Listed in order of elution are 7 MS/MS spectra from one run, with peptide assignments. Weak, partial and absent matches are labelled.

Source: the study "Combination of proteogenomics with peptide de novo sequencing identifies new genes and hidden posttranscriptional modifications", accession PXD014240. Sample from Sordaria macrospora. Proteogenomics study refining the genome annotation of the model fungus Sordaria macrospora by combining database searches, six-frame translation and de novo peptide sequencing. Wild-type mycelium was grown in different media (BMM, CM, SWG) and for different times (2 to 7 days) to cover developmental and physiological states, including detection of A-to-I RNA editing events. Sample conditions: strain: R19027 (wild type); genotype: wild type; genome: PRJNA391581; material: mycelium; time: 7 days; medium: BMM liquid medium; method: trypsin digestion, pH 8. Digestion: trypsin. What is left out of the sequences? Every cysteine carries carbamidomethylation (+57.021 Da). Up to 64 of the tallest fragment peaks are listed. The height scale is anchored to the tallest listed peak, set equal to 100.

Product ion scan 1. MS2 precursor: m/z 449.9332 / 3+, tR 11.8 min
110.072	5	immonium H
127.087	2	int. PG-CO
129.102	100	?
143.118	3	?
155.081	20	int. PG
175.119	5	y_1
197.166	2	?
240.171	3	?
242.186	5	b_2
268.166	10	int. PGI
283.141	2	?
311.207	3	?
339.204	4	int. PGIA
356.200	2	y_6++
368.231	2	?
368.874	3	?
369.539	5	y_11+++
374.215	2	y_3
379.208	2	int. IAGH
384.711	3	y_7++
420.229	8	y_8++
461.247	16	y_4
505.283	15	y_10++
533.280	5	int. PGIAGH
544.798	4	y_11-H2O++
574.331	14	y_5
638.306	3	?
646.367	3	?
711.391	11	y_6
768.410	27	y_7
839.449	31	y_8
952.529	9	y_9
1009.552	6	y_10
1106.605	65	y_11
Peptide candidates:
  IKPGIAGHLSQAR: 99%
Mass error: -0.4 ppm
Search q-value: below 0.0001
Protein's organism: Sordaria macrospora
Precursor neutral mass: 1346.778 Da
Order not shown by the fragments: I1-K2, Q11-A12

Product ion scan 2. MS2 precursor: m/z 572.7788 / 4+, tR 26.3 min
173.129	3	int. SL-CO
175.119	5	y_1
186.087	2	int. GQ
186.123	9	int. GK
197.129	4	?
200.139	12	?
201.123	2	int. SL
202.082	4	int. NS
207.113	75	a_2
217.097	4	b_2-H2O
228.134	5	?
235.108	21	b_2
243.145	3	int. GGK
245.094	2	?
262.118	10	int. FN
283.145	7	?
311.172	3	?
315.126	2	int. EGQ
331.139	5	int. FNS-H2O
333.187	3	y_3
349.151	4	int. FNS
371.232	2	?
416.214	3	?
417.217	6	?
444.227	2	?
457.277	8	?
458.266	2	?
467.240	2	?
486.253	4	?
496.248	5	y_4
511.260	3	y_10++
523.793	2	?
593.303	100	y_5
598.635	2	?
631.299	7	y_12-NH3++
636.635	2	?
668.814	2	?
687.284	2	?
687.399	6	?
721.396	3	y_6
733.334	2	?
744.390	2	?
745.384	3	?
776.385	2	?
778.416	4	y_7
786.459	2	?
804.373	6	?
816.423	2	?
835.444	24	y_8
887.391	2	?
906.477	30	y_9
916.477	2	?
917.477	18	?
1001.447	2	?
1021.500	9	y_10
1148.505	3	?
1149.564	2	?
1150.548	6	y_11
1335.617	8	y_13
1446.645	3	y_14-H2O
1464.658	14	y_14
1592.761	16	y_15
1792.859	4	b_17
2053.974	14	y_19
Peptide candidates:
  AYFNSLKEGQEDAGGKPYSAR: 98%
Mass error: -0.4 ppm
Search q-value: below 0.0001
Protein's organism: Sordaria macrospora
Precursor neutral mass: 2287.086 Da
Order not shown by the fragments: A1-Y2, F3-L6, G9-Q10, S19-A20

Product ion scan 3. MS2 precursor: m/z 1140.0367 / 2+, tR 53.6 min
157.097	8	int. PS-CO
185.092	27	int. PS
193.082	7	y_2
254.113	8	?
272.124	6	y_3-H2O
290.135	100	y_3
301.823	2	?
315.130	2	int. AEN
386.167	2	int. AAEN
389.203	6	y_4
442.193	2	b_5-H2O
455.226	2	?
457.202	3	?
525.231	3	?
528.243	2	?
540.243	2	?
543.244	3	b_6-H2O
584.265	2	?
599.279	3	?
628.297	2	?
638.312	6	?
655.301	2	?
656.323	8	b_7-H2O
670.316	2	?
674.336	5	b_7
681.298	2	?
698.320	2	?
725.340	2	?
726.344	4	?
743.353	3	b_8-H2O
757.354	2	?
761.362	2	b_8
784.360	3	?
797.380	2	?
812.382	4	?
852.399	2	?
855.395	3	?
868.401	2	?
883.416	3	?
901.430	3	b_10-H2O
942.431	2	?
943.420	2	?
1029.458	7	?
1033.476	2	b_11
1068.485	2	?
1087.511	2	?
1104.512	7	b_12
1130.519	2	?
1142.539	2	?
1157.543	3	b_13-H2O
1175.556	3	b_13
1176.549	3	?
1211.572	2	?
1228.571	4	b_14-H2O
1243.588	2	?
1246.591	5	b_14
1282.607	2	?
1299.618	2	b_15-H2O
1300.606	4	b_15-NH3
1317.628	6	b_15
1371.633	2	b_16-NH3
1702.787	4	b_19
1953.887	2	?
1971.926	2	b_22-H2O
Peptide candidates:
  AGETTTLSSANAAAAAENATSVPSS: 90%
Mass error: +1.2 ppm
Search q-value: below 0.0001
Protein's organism: Sordaria macrospora
Precursor neutral mass: 2278.059 Da
Order not shown by the fragments: A1-L7, S9-N11, A16-A19, T20-S21

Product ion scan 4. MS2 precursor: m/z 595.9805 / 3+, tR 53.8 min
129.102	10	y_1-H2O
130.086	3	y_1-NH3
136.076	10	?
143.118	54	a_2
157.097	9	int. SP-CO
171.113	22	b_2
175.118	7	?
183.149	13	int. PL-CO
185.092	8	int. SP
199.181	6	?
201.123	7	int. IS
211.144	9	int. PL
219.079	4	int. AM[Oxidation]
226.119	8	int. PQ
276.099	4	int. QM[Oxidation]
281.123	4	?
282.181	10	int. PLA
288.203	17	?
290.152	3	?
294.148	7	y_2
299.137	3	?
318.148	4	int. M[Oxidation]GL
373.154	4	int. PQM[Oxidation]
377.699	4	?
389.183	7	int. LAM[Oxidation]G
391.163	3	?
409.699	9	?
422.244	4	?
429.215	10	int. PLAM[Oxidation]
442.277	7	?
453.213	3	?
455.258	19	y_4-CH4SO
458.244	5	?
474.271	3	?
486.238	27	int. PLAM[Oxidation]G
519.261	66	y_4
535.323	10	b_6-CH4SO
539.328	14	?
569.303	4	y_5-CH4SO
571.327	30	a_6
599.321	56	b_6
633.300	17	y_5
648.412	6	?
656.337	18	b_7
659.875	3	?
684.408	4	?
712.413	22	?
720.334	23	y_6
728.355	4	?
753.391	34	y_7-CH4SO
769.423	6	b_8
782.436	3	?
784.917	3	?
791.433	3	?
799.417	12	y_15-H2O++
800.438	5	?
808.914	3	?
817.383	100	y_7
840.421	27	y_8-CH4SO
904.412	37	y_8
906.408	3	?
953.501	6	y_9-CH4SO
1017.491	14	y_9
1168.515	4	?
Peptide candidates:
  AVPLAM[Oxidation]GLISPSNPQM[Oxidation]K: 99%
Mass error: +1.8 ppm
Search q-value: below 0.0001
Protein's organism: Sordaria macrospora
Precursor neutral mass: 1784.920 Da
Order not shown by the fragments: A1-V2, P3-M6, P14-Q15, M16-K17

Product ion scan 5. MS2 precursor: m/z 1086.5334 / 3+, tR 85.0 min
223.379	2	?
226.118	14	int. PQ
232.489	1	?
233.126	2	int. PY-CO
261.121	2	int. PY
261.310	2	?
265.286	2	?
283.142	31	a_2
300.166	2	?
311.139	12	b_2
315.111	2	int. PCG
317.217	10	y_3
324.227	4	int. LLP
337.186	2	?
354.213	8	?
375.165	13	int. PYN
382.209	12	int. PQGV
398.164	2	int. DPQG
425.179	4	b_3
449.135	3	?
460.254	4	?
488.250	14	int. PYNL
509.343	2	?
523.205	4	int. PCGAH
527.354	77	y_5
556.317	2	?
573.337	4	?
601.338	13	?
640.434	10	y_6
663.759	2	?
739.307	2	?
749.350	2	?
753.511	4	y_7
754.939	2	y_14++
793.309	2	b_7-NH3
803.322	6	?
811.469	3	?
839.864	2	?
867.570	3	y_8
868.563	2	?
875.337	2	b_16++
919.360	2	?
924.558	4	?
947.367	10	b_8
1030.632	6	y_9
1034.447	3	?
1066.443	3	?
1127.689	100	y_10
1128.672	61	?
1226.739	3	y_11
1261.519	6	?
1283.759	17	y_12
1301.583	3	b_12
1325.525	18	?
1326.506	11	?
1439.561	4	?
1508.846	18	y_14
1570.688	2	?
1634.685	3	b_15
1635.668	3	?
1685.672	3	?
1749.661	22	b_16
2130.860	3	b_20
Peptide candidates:
  YFNPCGAHPSGIM[Oxidation]GEDPQGVPYNLLPLLGK: 99%
Mass error: +3.0 ppm
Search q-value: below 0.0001
Protein's organism: Sordaria macrospora
Precursor neutral mass: 3256.578 Da
Order not shown by the fragments: Y1-F2, P4-H8, P9-I12, M13-E15, P17-Q18, P26-L27, L28-K30

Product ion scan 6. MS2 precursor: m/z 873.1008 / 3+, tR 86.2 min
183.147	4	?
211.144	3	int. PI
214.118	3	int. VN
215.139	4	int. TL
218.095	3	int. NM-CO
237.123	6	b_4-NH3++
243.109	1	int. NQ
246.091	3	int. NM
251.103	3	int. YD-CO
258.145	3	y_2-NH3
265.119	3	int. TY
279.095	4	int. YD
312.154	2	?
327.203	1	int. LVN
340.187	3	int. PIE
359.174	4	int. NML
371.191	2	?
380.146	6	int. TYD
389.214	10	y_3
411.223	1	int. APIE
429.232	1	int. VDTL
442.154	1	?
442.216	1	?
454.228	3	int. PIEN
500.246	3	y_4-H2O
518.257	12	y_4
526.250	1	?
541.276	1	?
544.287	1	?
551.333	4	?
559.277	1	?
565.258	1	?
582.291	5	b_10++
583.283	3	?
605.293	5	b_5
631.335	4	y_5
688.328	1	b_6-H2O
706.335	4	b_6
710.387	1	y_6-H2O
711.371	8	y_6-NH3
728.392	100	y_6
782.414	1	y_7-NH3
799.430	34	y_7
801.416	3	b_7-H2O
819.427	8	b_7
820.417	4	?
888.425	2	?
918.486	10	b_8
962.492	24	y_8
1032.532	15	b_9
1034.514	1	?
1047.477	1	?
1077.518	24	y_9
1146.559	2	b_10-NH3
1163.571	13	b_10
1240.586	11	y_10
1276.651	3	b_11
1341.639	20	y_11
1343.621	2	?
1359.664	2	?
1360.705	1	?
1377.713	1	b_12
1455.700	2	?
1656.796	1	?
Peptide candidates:
  FKDVDTLVNMLTYDYAPIENQK: 99%
Mass error: +0.9 ppm
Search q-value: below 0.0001
Protein's organism: Sordaria macrospora
Precursor neutral mass: 2616.281 Da
Order not shown by the fragments: F1-D5, N20-K22

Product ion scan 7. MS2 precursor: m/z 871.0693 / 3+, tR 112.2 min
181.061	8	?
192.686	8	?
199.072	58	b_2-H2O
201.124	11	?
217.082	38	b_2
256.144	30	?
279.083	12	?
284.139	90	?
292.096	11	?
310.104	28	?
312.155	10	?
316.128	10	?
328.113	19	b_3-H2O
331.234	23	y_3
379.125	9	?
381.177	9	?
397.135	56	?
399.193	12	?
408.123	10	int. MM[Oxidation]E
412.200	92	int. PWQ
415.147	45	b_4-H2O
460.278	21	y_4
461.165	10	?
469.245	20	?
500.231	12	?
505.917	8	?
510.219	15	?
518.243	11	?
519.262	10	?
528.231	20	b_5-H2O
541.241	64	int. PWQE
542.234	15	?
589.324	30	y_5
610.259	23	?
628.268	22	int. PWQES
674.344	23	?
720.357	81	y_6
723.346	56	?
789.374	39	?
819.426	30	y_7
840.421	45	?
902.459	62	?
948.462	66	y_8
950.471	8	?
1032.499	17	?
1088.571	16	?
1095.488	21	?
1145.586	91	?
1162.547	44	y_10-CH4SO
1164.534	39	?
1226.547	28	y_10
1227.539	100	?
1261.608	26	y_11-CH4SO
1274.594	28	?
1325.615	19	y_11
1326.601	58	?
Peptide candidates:
  ESESLPWQESLVMM[Oxidation]EVMEEALK: 80%
  ESESLPWQESLVM[Oxidation]MEVMEEALK: 10%
Protein's organism: Sordaria macrospora
Precursor neutral mass: 2610.186 Da